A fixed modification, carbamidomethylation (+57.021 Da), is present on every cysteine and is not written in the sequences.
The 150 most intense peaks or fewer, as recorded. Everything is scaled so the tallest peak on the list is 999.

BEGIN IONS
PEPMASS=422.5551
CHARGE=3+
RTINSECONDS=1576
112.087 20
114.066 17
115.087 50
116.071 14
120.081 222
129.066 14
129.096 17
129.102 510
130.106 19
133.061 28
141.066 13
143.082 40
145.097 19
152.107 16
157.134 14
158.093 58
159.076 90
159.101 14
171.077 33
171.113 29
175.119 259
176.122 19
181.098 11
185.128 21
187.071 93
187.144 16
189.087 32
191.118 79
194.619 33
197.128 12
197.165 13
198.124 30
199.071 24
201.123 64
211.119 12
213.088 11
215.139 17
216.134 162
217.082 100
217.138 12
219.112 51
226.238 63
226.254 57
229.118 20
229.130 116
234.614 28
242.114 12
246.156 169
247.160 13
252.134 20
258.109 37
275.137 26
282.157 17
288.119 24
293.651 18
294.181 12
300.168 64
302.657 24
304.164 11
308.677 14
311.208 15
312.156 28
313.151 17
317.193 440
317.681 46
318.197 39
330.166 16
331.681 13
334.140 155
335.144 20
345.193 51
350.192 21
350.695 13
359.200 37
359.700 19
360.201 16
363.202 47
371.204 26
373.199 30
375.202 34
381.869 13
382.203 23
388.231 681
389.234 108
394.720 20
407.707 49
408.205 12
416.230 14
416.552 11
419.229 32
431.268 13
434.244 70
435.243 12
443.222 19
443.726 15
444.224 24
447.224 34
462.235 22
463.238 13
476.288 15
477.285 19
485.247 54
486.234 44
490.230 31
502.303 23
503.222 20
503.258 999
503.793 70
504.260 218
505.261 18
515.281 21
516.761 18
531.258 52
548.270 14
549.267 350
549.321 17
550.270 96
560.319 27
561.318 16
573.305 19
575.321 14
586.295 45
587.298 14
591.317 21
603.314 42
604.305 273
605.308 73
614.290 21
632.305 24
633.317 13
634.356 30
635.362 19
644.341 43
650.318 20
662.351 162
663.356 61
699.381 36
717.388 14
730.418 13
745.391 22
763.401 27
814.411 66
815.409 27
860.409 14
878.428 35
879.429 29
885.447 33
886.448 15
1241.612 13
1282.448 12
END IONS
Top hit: SKFADLTDAAAR, near certain, 98%
Modified residues: none
Cleavages seen: 10 of 11
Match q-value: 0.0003
Species: Homo sapiens
Stretches of unproven order: S1-K2
What each peak is: y1 at 175.119, y2 at 246.156, y3 at 317.193, y3++ at 159.101, y4 at 388.231, y4++ at 194.619, y5 at 503.258, y5++ at 252.134, y6 at 604.305, y6++ at 302.657, y7 at 717.388, y7++ at 359.200, b2 at 216.134, b3 at 363.202, b4 at 434.244, b5 at 549.267, b5++ at 275.137, b6 at 662.351, b6++ at 331.681, b7 at 763.401, b7++ at 382.203, b8 at 878.428, y1-NH3 at 158.093, y2-NH3 at 229.130, y3-NH3 at 300.168, y4-NH3 at 371.204, y5-H2O at 485.247, y5-NH3 at 486.234, y6-H2O at 586.295, y6-H2O++ at 293.651, y7-H2O at 699.381, y7-H2O++ at 350.192, y8-H2O at 814.411, y8-H2O++ at 407.707, y9-H2O at 885.447, y9-H2O++ at 443.222, y10-H2O++ at 516.761, b2-H2O at 198.124, b3-H2O at 345.193, b4-H2O at 416.230, b5-H2O at 531.258, b6-H2O at 644.341, b7-H2O at 745.391, b7-H2O++ at 373.199, b8-H2O at 860.409, a6 at 634.356, precursor-H2O+++ at 416.552, AA-CO internal at 115.087, AA internal at 143.082, AD-CO internal at 159.076, AD internal at 187.071, LT-CO internal at 187.144, TD-CO internal at 189.087, FA-CO internal at 191.118, LT-H2O internal at 197.128, TD-H2O internal at 199.071, DL-CO internal at 201.123, LT internal at 215.139, TD internal at 217.082, FA internal at 219.112, DL internal at 229.118, DAA internal at 258.109, TDA internal at 288.119, DLT-H2O internal at 312.156, DLT internal at 330.166, FAD internal at 334.140, FADL internal at 447.224, KFAD internal at 462.235, Imm-R-NH3 at 112.087, Imm-F at 120.081, y1 13C at 176.122, b2 13C at 217.138, y2 13C at 247.160, y3 13C at 318.197, FAD internal 13C at 335.144, y7-H2O++ 13C at 350.695, y7++ 13C at 359.700, y7++ 13C2 at 360.201, y4 13C at 389.234, y8-H2O++ 13C at 408.205, b4 13C at 435.243, y9-H2O++ 13C at 443.726, KFAD internal 13C at 463.238, y5 13C at 504.260, y5 13C2 at 505.261, b5 13C at 550.270, y6-H2O 13C at 587.298, y6 13C at 605.308, a6 13C at 635.362, b6 13C at 663.356, y8-H2O 13C at 815.409, b8 13C at 879.429, y9-H2O 13C at 886.448

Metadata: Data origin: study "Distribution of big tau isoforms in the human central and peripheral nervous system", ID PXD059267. Species of origin: Homo sapiens. Proteins were cut into peptides with trypsin. The spectra come from Orbitrap Exploris 480, and fragmentation was by HCD.